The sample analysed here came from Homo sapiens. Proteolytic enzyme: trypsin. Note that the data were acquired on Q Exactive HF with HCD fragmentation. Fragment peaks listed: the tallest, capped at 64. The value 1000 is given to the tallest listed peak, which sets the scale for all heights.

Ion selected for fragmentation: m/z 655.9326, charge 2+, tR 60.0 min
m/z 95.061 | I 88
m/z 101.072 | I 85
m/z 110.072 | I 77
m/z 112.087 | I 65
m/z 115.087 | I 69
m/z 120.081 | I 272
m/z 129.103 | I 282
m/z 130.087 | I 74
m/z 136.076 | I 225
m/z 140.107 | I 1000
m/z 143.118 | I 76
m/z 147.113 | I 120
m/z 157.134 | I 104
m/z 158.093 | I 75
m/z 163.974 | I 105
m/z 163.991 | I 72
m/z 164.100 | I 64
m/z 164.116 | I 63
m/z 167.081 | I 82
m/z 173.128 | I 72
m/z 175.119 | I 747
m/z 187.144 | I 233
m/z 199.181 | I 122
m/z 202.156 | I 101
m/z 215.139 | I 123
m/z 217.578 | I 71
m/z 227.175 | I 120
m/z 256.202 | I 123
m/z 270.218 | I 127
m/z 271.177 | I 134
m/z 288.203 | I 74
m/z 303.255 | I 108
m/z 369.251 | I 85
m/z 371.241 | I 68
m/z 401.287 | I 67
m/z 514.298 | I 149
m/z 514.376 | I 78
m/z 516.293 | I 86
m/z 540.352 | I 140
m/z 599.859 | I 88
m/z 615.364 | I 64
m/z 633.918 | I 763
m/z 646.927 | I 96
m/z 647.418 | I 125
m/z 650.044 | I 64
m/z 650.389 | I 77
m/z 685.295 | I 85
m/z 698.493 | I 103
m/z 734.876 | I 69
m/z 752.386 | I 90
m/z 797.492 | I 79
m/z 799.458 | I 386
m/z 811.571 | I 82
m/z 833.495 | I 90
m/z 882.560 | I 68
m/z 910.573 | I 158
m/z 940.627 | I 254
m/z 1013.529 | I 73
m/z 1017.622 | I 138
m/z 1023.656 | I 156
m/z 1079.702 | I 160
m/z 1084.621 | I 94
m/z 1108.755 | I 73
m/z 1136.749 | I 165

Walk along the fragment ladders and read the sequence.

The precursor, m/z 655.9326 with charge state 2+, has neutral mass 1309.851 Da.

The y series is read from the C-terminus and starts from water plus a proton (19.018):
y1 175.119: +156.101 = R
y2 288.203: +113.084 = L/I
y3 401.287: +113.084 = L/I
y4 514.376: +113.089 = L/I
y? 698.493: +184.117 = a gap that fits A + L/I (order open)
y? 811.571: +113.078 = L/I
y? 940.627: +129.056 = E
Whole peptide (MH+) minus the last y ion: 370.23 = an unassigned stretch

Start at 1.007 (a proton) and follow the b series from the N-terminus:
b2 215.139: +214.132 = a gap that fits L/I + T (order open)
b3 371.241: +156.102 = R
b? 797.492: +426.251 = an unassigned stretch
b? 910.573: +113.081 = L/I
b? 1023.656: +113.083 = L/I
b? 1136.749: +113.093 = L/I
Last b -> MH+ - H2O (whole peptide): 156.10 = R

Combined: <214.132>REL<184.117>LLLR. These steps give only the mass of each gap. Any L could be I.

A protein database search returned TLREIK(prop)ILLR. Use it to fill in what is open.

Gap 214.132 -> TL (214.132)
Gap 184.117 -> K(prop) (184.121)
Its calculated mass is 1309.845 Da, and the precursor gives 1309.851.

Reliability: highly likely
Peaks accounted for:
y1 +R 175.119
y2 +L 288.203
y3 +L 401.287
y4 +I 514.376
y5 +K(prop) 698.493
y6 +I 811.571
y7 +E 940.627
b2 +TL 215.139
b3 +R 371.241
b6 +EIK(prop) 797.492
b7 +I 910.573
b8 +L 1023.656
b9 +L 1136.749
y1-NH3 158.093
y2-NH3 271.177
y8-NH3 1079.702
y8-NH3^2 540.352
a2 187.144
parent-H2O^2 646.927
parent-NH3^2 647.418
immonium R-NH3 112.087